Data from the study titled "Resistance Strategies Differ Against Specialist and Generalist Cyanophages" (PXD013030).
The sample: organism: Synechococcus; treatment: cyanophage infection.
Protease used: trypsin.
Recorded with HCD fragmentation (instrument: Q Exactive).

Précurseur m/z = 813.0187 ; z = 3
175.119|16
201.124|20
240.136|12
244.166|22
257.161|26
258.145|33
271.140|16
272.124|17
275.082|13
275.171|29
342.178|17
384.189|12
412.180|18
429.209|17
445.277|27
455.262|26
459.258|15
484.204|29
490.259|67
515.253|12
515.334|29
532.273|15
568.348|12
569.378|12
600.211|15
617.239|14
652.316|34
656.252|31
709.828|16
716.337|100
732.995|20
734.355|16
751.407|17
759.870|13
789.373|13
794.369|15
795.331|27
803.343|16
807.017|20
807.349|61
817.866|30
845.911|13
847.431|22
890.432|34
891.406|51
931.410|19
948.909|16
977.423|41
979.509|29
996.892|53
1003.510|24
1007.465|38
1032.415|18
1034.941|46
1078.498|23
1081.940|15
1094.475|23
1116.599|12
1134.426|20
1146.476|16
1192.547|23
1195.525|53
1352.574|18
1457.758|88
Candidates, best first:
1. [Gln->pyro-Glu]-QEKDGDFSEDQSRDEQDAVQK: very high
Calculated mass: 2436.0313 Da; Precursor mass error: +1.2 ppm; Precursor neutral mass: 2436.034 Da; Stretches of unproven order: Q1-E2, S8-E9, Q11-D17, Q20-K21
Peak identities: 257.16 (y2-H2O) | 258.15 (y2-NH3) | 275.17 (y2) | 445.28 (y4) | 484.20 (b4) | 652.32 (y11 2+) | 656.25 (b6) | 709.83 (y12 2+) | 733.00 (y19 3+) | 807.02 (prec-H2O 3+) | 807.35 (prec-NH3 3+) | 817.87 (y14 2+) | 891.41 (y15 2+) | 948.91 (y16 2+) | 977.42 (y17 2+) | 996.89 (b17 2+) | 1032.42 (b18 2+) | 1034.94 (y18 2+) | 1081.94 (b19 2+) | 1134.43 (b10)